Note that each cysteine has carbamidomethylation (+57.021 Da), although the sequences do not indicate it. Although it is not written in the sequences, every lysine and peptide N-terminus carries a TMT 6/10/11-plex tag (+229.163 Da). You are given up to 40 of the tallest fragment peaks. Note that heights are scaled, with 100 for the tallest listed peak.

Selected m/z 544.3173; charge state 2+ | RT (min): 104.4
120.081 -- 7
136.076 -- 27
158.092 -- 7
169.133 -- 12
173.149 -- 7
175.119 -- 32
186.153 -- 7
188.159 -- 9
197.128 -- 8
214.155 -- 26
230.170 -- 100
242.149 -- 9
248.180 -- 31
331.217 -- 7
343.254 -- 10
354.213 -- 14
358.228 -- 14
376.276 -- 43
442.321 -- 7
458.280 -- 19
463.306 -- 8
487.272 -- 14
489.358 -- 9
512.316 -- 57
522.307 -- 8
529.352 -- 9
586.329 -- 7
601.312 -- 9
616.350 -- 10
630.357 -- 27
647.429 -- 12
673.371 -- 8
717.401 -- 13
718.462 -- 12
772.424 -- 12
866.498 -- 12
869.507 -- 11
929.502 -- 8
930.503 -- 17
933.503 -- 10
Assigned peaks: 175.12: y1; 630.36: y6; 343.25: b1; 458.28: b2; 616.35: b4; 717.40: b5; 158.09: y1-NH3; 354.21: y3-NH3; 230.17: cleaved tag
Peptide: LDGTTPVR
Assignment confidence: 0.99
PTMs: only the fixed ones; Elemental formula: C44[13C]4H83N12[15N]O15; Precursor error: -3.3 ppm; Cleavages seen: 5 of 7; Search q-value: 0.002

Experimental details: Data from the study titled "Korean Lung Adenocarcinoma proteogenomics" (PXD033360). The biological source of the sample is Homo sapiens. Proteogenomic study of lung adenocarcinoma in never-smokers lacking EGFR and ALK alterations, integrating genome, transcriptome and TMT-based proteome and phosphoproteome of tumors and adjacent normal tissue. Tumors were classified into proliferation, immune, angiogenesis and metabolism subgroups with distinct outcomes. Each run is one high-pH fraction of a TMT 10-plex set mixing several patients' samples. Sample details: material: lung tissue; clinical group: never-smoker lung adenocarcinoma without EGFR or ALK alteration; extract: tryptic peptides, high-pH reversed-phase fraction, global proteome; fraction: 13. Cleavage enzyme: trypsin. Mass spectrometer Q Exactive, fragmentation HCD.